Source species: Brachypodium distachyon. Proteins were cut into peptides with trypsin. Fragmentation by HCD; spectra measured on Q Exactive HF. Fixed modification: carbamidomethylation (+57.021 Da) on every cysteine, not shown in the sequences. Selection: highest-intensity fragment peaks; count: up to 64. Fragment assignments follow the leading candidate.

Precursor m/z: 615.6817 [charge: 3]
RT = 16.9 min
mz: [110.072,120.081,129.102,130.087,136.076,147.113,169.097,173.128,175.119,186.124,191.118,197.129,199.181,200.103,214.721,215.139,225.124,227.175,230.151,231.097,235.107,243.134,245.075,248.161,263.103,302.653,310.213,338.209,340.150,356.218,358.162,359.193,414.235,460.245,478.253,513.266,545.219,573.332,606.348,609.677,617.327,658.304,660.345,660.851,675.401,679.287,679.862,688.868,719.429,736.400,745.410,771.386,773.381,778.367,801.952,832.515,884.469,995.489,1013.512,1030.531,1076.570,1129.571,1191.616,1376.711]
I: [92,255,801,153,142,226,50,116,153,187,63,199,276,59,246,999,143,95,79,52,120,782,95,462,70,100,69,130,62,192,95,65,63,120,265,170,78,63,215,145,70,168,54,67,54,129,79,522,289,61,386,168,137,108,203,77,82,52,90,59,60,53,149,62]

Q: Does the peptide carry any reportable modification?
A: No, none to report.

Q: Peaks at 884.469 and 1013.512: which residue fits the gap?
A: The residue mass of glutamate (E) is 129.043, which matches the gap of 129.043.

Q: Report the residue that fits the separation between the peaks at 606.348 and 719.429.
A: Between the peaks lies a gap of 113.081, matching leucine or isoleucine (L/I), for which the residue mass is 113.084.

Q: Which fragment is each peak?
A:
| m/z | ion |
|---|---|
| 129.102 | y1-H2O+ |
| 130.087 | y1-NH3+ |
| 147.113 | y1+ |
| 186.124 | int(GK) |
| 199.181 | int(LI-CO) |
| 215.139 | a2+ |
| 225.124 | b2-H2O+ |
| 227.175 | int(LI) |
| 230.151 | y2-H2O+ |
| 231.097 | int(TE) |
| 243.134 | b2+ |
| 245.075 | int(DE) |
| 248.161 | y2+ |
| 338.209 | b3-H2O+ |
| 340.150 | int(DEI-H2O) |
| 356.218 | b3+ |
| 358.162 | int(DEI) |
| 359.193 | y3-H2O+ |
| 414.235 | int(IGKD) |
| 460.245 | y4-H2O+ |
| 478.253 | y4+ |
| 606.348 | y5+ |
| 609.677 | p-H2O+++ |
| 679.862 | y12-H2O++ |
| 688.868 | y12++ |
| 719.429 | y6+ |
| 736.400 | y13-H2O++ |
| 745.410 | y13++ |
| 801.952 | y14++ |
| 832.515 | y7+ |
| 884.469 | b8+ |
| 1013.512 | b9+ |
| 1191.616 | y10+ |
| 1376.711 | y12+ |

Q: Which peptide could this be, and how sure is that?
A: ELIIGKDDEILKTETK (near certain, 99%)

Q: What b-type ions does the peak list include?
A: b2, b3, b8 and b9.

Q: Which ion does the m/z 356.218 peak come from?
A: mz=356.218; ion=b3+; description=the first 3 residues (ELI), charge 1+

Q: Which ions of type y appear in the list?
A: y1, y2, y4, y5, y6, y7, y10, y12, y13 and y14.